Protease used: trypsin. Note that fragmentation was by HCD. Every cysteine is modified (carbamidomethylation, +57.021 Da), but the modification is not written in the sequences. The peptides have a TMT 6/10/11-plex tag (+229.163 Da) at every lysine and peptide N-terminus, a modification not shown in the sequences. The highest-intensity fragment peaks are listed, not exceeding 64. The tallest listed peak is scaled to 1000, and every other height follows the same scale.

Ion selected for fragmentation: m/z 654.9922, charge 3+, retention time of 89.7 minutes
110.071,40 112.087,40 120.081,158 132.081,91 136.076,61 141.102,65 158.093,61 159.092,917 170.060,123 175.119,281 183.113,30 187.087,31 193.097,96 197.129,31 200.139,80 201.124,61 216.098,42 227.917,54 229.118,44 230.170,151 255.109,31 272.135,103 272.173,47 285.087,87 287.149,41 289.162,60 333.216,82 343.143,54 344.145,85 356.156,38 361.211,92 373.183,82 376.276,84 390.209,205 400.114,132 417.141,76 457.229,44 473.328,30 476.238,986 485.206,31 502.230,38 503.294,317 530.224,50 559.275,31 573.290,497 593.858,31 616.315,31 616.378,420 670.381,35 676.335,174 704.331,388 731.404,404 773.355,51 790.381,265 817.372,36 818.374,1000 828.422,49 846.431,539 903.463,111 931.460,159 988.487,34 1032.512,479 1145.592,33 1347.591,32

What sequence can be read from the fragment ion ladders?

At charge 3+, a precursor m/z of 654.9922 gives a neutral mass of 1961.955 Da.

The y series is read from the C-terminus and starts from water plus a proton (19.018):
y1 175.119: +156.101 = R
y2 289.162: +114.043 = N
y3 390.209: +101.047 = T
y4 503.294: +113.085 = L/I
y5 616.378: +113.084 = L/I
y6 731.404: +115.026 = D
y7 846.431: +115.027 = D
y8 1032.512: +186.081 = W
y9 1145.592: +113.080 = L/I
Subtract the last y ion from the whole peptide (MH+): 817.37 = a gap that this step does not resolve

b-ion ladder, read starting at the N-terminus, from a single proton (1.007):
b1 361.211: +360.204 = M with the terminal +229.16
b2 476.238: +115.027 = D
b3 573.290: +97.052 = P
b4 704.331: +131.041 = M
b5 818.374: +114.043 = N
b6 931.460: +113.086 = L/I
b? 1347.591: +416.131 = a gap that this step does not resolve

matched_peptide = MDPMNIWDDIITNR; calculated_mass = 1961.954 Da. The masses do not tell L from I, so that choice is not read from the ladders.

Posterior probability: 99%
Assignments: immonium R-NH3 at 112.087, y1-NH3 at 158.093, immonium W at 159.092, y1 at 175.119, internal DI-CO at 201.124, internal TN at 216.098, internal DI at 229.118, tag ion at 230.170, y2-NH3 at 272.135, y2 at 289.162, a1 at 333.216, internal PMN at 343.143, internal DDI at 344.145, b1 at 361.211, y3-NH3 at 373.183, y3 at 390.209, internal WDD at 417.141, internal DDII at 457.229, b2 at 476.238, y4 at 503.294, internal IWDD at 530.224, b3 at 573.290, y5 at 616.378, a4 at 676.335, b4 at 704.331, y6 at 731.404, a5 at 790.381, b5 at 818.374, y7-H2O at 828.422, y7 at 846.431, a6 at 903.463, b6 at 931.460, y8 at 1032.512, y9 at 1145.592, b9 at 1347.591